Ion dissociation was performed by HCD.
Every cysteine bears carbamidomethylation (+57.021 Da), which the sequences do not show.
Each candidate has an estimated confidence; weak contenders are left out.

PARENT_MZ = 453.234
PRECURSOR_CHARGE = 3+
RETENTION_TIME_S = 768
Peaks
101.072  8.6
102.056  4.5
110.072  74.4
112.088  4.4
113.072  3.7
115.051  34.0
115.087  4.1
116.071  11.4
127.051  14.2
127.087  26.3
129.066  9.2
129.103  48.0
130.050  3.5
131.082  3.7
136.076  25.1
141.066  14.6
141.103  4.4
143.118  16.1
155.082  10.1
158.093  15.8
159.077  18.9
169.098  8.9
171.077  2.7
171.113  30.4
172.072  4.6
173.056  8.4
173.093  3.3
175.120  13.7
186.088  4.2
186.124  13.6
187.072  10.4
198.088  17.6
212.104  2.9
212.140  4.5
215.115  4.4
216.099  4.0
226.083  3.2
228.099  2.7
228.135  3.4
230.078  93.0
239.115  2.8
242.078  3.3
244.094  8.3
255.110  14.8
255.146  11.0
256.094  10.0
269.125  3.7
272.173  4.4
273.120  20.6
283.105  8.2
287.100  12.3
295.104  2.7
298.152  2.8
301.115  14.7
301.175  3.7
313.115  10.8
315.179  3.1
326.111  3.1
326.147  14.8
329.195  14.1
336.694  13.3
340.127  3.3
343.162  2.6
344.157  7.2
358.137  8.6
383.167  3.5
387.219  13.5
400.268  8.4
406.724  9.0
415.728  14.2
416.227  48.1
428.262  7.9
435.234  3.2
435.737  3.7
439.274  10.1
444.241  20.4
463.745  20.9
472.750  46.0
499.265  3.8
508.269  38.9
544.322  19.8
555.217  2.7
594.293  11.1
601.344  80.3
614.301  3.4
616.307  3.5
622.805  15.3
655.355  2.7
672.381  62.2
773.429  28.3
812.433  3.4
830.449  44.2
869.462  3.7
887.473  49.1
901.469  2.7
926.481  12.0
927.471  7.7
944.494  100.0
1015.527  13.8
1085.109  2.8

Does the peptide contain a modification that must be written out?
No reportable modification.

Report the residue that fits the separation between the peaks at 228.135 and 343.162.
Measured gap 115.027 versus residue mass 115.027: a match to aspartate (D).

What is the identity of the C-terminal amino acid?
Arginine [R].

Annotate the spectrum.
ion	m/z
y1+ +R	175.120
y2+ +P	272.173
y3+ +G	329.195
y4+ +S	416.227
y5+ +K	544.322
y6+ +G	601.344
y6++	301.175
y7+ +A	672.381
y7++	336.694
y8+ +T	773.429
y8++	387.219
y9+ +G	830.449
y9++	415.728
y10+ +G	887.473
y10++	444.241
y11+ +G	944.494
y11++	472.750
y12+ +A	1015.527
y12++	508.269
y14++ +GD	594.293
y15++ +G	622.805
b2+ +IG	171.113
b3+ +G	228.135
b4+ +D	343.162
y1-NH3+	158.093
y2-NH3+	255.146
y7-NH3+	655.355
y9-H2O+	812.433
y9-H2O++	406.724
y10-H2O+	869.462
y10-H2O++	435.234
y11-H2O+	926.481
y11-NH3+	927.471
y11-H2O++	463.745
y12-H2O++	499.265
a2+	143.118
internal AG-CO	101.072
internal GG	115.051
internal GP-CO	127.087
internal AG	129.066
internal GT-CO	131.082
internal GT-H2O	141.066
internal GP	155.082
internal GT	159.077
internal GGG	172.072
internal GD	173.056
internal TA	173.093
internal AGG	186.088
internal GK	186.124
internal DA	187.072
internal GGT-H2O	198.088
internal GGT	216.099
internal GGD	230.078
internal GDA	244.094
internal GGGT	273.120
internal GGDA	301.115
immonium R-NH3	112.088

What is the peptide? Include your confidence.
IGGDAGGGTAGKSGPR
Assignment confidence: 99%
Not ruled out: none in contention

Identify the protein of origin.
E3 ubiquitin-protein ligase MARCHF9 (MARCHF9, Q86YJ5), residues 270 to 285.

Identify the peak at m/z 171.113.
Identity of m/z 171.113: b2+ - the first 2 residues (IG), charge 1+.

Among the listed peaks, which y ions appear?
y1, y2, y3, y4, y5, y6, y7, y8, y9, y10, y11, y12, y14 and y15.